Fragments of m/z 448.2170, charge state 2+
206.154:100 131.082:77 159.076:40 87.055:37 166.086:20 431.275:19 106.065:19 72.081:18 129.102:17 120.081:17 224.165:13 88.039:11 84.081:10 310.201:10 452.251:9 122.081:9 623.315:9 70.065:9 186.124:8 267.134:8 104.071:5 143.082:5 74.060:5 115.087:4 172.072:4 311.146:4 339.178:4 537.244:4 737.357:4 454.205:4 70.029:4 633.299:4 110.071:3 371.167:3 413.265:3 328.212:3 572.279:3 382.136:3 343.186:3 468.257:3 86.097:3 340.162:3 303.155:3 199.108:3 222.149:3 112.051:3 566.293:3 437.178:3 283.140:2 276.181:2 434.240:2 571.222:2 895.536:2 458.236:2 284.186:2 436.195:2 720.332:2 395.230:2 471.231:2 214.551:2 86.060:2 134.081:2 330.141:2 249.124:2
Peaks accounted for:
- 74.060: Imm-T
- 84.081: Imm-K-17
- 87.055: Imm-N
- 120.081: Imm-F
- 131.082: a2
- 159.076: b2
- 166.086: y1
- 249.124: y2-18
- 267.134: y2
- 303.155: y6-18^2
- 330.141: b4
- 395.230: y3
- 434.240: y4-18
- 452.251: y4
- 566.293: y5
- 623.315: y6
- 720.332: y7-17
- 737.357: y7
Match: SANGNGKTF (99%)
Mods: none | Theoretical neutral mass: 894.4195 Da | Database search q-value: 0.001 | Protein match: Trinucleotide repeat-containing gene 6A protein (TNRC6A, Q8NDV7) | Position in protein: 629-637 | Protein's organism: Homo sapiens

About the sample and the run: The study's record names Homo sapiens and Human immunodeficiency virus 1. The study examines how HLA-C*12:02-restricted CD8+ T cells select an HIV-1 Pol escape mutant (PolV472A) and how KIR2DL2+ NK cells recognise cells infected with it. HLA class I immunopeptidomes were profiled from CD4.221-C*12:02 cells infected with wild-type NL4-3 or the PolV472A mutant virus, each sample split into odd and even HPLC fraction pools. The sample: strain: CD4.221-C*12:02; material: B lymphoblastoid cells; treatment: HIV-1 NL4-3 PolV472A infection; genotype: virus Pol V472A mutant; time: 3 days post infection; extract: HLA class I peptides (W6/32 immunoprecipitation); fraction: odd fraction pool. Enzyme: none (no digestion step). The data come from Q Exactive HF.